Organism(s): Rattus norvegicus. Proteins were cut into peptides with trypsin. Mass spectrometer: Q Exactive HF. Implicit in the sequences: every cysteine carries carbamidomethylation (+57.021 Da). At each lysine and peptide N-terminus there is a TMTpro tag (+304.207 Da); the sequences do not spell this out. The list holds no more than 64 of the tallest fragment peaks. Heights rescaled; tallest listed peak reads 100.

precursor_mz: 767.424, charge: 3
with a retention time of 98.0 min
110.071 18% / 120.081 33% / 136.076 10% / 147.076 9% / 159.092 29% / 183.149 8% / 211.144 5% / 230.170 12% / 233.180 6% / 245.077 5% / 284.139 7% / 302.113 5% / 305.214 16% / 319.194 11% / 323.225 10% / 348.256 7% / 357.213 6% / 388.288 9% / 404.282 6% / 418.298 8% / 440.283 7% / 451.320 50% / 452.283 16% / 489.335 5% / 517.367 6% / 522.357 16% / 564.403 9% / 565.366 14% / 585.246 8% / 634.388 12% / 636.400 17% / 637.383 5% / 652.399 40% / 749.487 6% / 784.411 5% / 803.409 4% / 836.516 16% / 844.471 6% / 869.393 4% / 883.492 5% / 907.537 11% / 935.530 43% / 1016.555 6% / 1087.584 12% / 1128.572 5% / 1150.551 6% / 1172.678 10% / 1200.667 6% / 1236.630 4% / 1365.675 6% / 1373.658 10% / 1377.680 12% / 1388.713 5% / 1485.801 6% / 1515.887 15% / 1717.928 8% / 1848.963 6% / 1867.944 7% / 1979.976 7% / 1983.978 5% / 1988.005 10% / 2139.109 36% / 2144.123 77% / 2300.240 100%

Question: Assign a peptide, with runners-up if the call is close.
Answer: FISPWWDEVSLNAK (prob. 0.99)

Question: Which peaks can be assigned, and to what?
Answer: immonium F (120.081), immonium W (159.092), tag ion (305.214), y1+ (451.320), b1+ (452.283), y2+ (522.357), b2+ (565.366), int(PWWD) (585.246), b3-H2O+ (634.388), y3+ (636.400), b3+ (652.399), y4+ (749.487), y5+ (836.516), a5+ (907.537), b5+ (935.530), b7+ (1236.630), b8+ (1365.675)

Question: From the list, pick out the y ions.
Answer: y1, y2, y3, y4 and y5.

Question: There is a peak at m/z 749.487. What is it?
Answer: m/z: 749.487 | Ion: y4+ | Description: the last 4 residues (LNAK), charge 1+